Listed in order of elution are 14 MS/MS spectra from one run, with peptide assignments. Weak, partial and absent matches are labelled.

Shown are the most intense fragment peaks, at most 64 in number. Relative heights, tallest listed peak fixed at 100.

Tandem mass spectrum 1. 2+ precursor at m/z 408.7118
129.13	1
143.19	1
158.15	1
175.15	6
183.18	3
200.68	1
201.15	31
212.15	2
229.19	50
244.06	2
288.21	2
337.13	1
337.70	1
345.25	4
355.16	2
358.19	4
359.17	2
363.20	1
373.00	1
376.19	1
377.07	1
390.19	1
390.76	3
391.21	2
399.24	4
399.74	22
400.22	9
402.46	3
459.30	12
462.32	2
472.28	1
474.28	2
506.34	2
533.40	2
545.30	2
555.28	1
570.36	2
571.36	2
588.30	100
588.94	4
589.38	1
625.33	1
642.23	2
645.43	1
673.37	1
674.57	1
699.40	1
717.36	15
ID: VEENGIR
ID confidence: 0.95
Chemical formula: C33H57N11O13
Precursor error: -5.7 ppm
Backbone bonds with an ion: 5 of 6
Source protein: Metallothionein (AB1Y20_007410, A0AB34IYI8)
Precursor neutral mass: 815.409 Da
Residues whose order the peaks leave open: G5-I6
Matched peaks: 588.30 (y5), 229.19 (b2), 201.15 (a2), 399.74 (prec-H2O^2+), 717.36 (y6), 459.30 (y4), 175.15 (y1), 345.25 (y3), 358.19 (b3), 570.36 (y5-H2O)

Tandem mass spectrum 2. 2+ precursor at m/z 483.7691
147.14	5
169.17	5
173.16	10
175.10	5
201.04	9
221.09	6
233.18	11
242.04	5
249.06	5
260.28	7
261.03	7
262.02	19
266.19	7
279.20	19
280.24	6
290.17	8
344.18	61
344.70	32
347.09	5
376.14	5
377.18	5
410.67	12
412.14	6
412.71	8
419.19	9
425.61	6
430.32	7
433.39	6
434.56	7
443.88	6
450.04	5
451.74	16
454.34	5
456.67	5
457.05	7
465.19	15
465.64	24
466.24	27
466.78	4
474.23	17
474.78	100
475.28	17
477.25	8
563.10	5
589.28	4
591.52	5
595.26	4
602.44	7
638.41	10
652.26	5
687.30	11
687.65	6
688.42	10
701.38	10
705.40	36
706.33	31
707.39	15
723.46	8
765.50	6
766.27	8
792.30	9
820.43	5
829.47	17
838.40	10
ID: HQVVNEIK
ID confidence: 0.60
Precursor neutral mass: 965.524 Da
Matched peaks: 474.78 (prec-H2O^2+), 829.47 (y7), 701.38 (y6), 602.44 (y5), 260.28 (y2), 266.19 (b2), 820.43 (b7), 249.06 (b2-NH3), 347.09 (b3-H2O), 147.14 (y1)

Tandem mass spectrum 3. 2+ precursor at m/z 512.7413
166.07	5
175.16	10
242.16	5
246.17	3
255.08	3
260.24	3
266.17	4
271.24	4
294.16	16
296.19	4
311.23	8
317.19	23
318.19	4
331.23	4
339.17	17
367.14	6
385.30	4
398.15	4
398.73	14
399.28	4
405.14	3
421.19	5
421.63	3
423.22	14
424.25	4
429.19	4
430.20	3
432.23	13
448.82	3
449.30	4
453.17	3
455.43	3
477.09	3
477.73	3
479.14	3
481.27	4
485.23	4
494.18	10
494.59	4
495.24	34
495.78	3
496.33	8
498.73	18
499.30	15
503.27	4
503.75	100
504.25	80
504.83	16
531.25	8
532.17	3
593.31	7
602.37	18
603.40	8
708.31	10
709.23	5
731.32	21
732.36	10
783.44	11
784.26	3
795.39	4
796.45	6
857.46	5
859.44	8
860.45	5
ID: unidentified
Precursor neutral mass: 1023.468 Da

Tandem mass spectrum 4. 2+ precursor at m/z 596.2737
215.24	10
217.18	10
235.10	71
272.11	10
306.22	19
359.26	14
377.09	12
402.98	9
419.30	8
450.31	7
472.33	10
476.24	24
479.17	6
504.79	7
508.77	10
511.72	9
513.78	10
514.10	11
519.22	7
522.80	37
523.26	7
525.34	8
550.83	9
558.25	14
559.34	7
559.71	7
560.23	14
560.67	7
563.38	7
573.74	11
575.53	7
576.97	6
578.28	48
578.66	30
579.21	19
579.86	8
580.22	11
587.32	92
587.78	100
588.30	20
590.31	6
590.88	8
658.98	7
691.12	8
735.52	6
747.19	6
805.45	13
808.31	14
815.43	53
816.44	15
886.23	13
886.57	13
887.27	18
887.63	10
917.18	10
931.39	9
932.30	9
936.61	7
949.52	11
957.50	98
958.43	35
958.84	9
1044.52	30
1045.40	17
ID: LRDDESVAASE
ID confidence: 0.85
Chemical formula: C47H78N14O22
Precursor error: -7.3 ppm
Backbone bonds with an ion: 6 of 10
Source protein: Cytidyltransferase-like domain-containing protein (AB1Y20_011658, A0AB34IJ53)
Precursor neutral mass: 1190.533 Da
Residues whose order the peaks leave open: L1-E5
Matched peaks: 957.50 (b9), 587.32 (prec-H2O^2+), 235.10 (y2), 815.43 (b7), 522.80 (b10^2+), 958.43 (b9 isotope), 1044.52 (b10), 476.24 (y5), 306.22 (y3), 1045.40 (b10 isotope), 816.44 (b7 isotope), 886.57 (b8), 377.09 (y4), 472.33 (a4), 563.38 (y6)

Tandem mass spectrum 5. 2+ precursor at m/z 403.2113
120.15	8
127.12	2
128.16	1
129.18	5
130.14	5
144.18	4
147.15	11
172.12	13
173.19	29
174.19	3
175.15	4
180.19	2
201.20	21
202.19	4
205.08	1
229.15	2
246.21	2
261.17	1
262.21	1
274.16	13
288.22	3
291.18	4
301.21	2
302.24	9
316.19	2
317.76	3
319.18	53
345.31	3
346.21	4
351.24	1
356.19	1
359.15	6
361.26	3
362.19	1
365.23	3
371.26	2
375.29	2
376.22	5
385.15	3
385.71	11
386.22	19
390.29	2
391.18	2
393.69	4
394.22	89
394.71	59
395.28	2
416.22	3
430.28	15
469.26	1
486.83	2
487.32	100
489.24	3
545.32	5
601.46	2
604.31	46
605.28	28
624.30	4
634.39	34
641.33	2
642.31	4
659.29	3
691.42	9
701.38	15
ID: NGFGPSVK
ID confidence: 0.95
Chemical formula: C36H56N10O11
Precursor error: -6.1 ppm
Backbone bonds with an ion: 6 of 7
Source protein: Chlorophyll a-b binding protein, chloroplastic (AB1Y20_019257, A0AB34JRV6)
Precursor neutral mass: 804.408 Da
Residues whose order the peaks leave open: P5-S6
Matched peaks: 487.32 (y5), 394.22 (prec-H2O^2+), 319.18 (b3), 634.39 (y6), 430.28 (y4), 172.12 (b2), 147.15 (y1), 691.42 (y7), 302.24 (b3-NH3), 120.15 (Imm-F), 359.15 (b4-NH3), 376.22 (b4), 130.14 (y1-NH3), 129.18 (y1-H2O), 642.31 (b7-NH3), 346.21 (y7^2+), 144.18 (a2), 291.18 (a3), 317.76 (y6^2+), 659.29 (b7), 246.21 (y2)

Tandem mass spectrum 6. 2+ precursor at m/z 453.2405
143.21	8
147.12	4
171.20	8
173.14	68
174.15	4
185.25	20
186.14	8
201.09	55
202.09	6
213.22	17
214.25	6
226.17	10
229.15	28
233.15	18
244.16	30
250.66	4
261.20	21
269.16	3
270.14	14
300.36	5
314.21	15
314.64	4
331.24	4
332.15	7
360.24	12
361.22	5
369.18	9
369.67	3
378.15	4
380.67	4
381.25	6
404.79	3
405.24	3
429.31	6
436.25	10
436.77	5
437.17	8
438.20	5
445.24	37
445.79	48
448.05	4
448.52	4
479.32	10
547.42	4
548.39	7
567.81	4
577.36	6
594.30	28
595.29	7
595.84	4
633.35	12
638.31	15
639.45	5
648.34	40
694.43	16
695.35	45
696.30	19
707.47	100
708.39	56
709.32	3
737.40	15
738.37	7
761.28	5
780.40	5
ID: unknown
Precursor neutral mass: 904.466 Da

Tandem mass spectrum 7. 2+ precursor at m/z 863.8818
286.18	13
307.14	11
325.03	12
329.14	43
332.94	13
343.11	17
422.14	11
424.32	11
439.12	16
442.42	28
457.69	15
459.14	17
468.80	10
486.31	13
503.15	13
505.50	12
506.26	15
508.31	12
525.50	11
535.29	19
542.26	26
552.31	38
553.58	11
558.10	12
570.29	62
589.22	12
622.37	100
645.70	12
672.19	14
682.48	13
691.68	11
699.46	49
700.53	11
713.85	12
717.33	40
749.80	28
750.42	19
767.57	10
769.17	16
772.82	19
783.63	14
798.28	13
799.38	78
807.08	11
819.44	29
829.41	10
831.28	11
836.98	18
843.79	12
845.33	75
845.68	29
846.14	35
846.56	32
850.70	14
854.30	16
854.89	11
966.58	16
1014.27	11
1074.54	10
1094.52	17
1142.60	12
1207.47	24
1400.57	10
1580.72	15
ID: NNGYAISTHTDDQYK
ID confidence: 0.90
Chemical formula: C73H107N21O28
Precursor error: -6.0 ppm
Backbone bonds with an ion: 7 of 14
Source protein: 2-oxoisovalerate dehydrogenase subunit alpha (AB1Y20_008625, A0AB34IS27)
Precursor neutral mass: 1725.749 Da
Residues whose order the peaks leave open: Y4-A5, S7-H9, T10-Y14
Matched peaks: 749.80 (y13^2+), 1207.47 (y10), 1094.52 (y9), 769.17 (y6), 1580.72 (b14), 503.15 (b5-NH3), 286.18 (b3), 807.08 (y14^2+), 854.89 (prec-H2O^2+), 1400.57 (b13-NH3)

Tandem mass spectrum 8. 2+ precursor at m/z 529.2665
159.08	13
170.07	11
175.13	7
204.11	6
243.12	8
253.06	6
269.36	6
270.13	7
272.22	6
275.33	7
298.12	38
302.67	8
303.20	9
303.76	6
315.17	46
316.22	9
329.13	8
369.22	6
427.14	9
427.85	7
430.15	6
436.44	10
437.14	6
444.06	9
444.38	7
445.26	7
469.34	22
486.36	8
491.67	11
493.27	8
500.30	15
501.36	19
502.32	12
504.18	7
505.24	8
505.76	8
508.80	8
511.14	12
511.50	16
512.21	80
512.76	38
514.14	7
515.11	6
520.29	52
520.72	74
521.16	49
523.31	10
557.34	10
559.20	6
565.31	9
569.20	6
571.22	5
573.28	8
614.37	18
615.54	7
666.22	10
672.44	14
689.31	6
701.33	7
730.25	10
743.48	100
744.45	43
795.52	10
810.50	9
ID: WQELPEGAK
ID confidence: 0.75
Precursor neutral mass: 1056.518 Da
Matched peaks: 743.48 (y7), 520.72 (prec-H2O^2+), 315.17 (b2), 744.45 (y7 isotope), 298.12 (b2-NH3), 501.36 (y5), 614.37 (y6), 557.34 (b4), 436.44 (y8^2+), 427.14 (b3-NH3), 615.54 (y6 isotope), 444.38 (b3), 275.33 (y3)

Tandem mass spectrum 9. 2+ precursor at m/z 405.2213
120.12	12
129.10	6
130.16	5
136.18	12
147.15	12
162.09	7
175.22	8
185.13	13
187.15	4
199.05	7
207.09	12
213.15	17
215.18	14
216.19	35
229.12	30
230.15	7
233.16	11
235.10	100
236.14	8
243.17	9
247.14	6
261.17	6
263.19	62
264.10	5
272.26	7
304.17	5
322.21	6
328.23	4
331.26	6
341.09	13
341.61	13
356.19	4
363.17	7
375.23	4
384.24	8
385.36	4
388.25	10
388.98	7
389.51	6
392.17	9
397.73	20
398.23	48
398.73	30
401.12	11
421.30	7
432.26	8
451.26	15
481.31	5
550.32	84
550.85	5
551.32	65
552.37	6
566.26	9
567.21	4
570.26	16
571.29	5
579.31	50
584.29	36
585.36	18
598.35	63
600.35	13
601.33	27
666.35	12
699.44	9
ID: no reliable match
Precursor neutral mass: 808.428 Da

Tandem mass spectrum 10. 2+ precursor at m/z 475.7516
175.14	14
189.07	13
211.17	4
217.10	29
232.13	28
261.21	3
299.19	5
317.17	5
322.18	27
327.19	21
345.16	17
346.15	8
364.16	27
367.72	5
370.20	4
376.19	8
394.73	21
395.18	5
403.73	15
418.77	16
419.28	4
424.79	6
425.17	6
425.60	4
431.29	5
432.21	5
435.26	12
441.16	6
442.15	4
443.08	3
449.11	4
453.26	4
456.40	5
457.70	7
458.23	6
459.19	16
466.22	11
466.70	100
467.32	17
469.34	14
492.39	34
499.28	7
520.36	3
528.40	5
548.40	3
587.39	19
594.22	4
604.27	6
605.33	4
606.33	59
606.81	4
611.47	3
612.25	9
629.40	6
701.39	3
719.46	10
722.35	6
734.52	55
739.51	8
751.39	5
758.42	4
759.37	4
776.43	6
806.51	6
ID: SGSLNGLFR
ID confidence: 0.99
Chemical formula: C41H67N13O13
Precursor error: -10.0 ppm
Backbone bonds with an ion: 7 of 8
Source protein: threonine--tRNA ligase (AB1Y20_015389, A0AB34K016)
Precursor neutral mass: 949.489 Da
Residues whose order the peaks leave open: S1-G2
Matched peaks: 466.70 (prec-H2O^2+), 606.33 (y5), 492.39 (y4), 232.13 (b3), 322.18 (y2), 327.19 (b4-H2O), 394.73 (y7-H2O^2+), 345.16 (b4), 459.19 (b5), 403.73 (y7^2+), 175.14 (y1), 435.26 (y3), 719.46 (y6), 612.25 (b7-NH3), 499.28 (b6-NH3), 776.43 (b8), 806.51 (y7), 441.16 (b5-H2O), 629.40 (b7), 317.17 (a4), 758.42 (b8-H2O), 701.39 (y6-H2O)

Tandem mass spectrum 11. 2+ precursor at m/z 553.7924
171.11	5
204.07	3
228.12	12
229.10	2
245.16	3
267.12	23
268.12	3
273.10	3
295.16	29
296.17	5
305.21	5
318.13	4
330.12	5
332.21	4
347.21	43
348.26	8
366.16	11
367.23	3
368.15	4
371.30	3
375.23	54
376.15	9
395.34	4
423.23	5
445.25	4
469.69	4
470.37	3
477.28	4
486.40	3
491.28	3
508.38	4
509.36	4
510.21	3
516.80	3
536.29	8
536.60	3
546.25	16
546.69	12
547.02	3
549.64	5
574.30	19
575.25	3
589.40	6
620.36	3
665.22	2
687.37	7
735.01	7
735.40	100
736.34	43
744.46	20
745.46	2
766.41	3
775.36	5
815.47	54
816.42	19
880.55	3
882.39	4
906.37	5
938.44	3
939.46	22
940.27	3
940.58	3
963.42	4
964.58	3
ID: no peptide assigned
Precursor neutral mass: 1105.570 Da

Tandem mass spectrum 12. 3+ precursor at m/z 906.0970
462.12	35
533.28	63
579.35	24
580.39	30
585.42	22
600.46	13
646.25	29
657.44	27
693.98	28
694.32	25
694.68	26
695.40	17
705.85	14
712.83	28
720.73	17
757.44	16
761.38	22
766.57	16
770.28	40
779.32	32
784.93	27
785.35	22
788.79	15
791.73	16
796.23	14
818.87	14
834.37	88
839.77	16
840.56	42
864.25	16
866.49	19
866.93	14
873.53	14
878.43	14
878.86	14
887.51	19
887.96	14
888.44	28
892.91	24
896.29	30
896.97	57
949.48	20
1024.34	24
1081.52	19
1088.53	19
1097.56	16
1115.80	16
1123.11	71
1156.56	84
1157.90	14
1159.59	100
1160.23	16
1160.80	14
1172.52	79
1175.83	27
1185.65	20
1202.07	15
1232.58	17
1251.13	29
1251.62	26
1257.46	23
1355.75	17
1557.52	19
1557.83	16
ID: unknown
Precursor neutral mass: 2715.269 Da

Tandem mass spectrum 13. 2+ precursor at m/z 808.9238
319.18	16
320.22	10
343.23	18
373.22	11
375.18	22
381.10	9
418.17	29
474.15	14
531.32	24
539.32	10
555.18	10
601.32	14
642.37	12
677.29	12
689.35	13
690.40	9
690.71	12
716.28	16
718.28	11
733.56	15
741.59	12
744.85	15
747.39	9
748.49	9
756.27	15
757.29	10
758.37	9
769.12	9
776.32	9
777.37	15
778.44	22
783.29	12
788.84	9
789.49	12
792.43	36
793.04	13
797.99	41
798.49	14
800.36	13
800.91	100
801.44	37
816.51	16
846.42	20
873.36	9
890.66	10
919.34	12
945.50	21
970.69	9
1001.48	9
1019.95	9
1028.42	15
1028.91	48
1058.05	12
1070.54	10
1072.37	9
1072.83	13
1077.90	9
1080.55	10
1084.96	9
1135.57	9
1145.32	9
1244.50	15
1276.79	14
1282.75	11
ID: no peptide assigned
Precursor neutral mass: 1615.833 Da

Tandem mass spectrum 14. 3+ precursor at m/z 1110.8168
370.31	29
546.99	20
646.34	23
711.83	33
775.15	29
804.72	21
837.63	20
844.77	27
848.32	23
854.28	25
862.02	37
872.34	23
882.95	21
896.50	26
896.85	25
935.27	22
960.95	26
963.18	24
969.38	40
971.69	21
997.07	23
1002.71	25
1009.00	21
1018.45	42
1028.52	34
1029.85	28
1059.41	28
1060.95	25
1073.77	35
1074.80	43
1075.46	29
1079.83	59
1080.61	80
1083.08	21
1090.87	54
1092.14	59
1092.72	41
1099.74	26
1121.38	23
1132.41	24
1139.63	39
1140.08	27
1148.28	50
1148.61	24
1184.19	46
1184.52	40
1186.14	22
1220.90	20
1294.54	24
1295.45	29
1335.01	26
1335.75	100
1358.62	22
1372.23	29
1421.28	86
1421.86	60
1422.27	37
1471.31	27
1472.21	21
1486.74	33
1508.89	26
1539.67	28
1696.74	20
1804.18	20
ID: no confident match
Precursor neutral mass: 3329.429 Da

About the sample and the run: The sample originates from Prymnesium parvum. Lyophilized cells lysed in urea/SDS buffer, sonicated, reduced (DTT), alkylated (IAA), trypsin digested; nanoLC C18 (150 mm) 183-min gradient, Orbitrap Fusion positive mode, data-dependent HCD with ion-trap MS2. Recorded for this sample: strain: 12B1; material: lyophilized cell pellet; extract: tryptic peptides (urea/SDS lysate). Proteins were cut into peptides with trypsin. Run on Orbitrap Fusion, fragmented with CID. Fragment tolerance: 0.5 m/z.